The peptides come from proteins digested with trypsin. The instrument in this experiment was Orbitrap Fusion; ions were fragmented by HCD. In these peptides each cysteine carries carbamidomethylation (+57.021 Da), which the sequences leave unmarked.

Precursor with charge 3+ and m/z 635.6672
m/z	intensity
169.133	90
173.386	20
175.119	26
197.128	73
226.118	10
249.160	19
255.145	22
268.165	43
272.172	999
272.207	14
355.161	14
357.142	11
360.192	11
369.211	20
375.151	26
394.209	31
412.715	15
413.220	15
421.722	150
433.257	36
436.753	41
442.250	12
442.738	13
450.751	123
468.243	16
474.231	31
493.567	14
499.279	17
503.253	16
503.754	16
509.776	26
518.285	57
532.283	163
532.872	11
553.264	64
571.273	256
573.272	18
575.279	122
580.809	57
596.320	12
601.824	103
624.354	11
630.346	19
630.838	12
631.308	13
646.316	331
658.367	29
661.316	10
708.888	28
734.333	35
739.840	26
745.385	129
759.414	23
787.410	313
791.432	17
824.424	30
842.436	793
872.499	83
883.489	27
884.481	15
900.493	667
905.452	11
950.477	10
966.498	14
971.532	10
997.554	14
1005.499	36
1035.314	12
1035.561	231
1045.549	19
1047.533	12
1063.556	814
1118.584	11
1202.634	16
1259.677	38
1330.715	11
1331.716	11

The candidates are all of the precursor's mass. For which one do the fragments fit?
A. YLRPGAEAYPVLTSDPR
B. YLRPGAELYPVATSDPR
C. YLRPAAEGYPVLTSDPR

Answer B: YLRPGAELYPVATSDPR. A count of matched b and y ions gives 13 for A, 23 for B and 10 for C.

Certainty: very strong
Fragment assignments:
169.133,internal PV-CO
175.119,y1
197.128,internal PV
226.118,internal PGA
249.160,a2
255.145,y2-NH3
268.165,internal PVA
272.172,y2
355.161,internal PGAE
360.192,internal YPV
369.211,internal PVAT
375.151,internal ATSD
394.209,b7++
412.715,y8-H2O++
413.220,y8-H2O++ isotope
421.722,y8++
433.257,b3
450.751,b8++
468.243,internal PGAEL
474.231,y4
503.253,y9++
503.754,y9++ isotope
532.283,b9++
571.273,internal PVATSD
575.279,y5
580.809,b10++
630.346,b11++
631.308,internal PGAELY
646.316,y6
658.367,b6
745.385,y7
759.414,a7
787.410,b7
824.424,y8-H2O
842.436,y8
872.499,a8
900.493,b8
1005.499,y9
1035.561,a9
1045.549,b9-H2O
1063.556,b9
1118.584,y10
1259.677,b11
1330.715,b12
1331.716,b12 isotope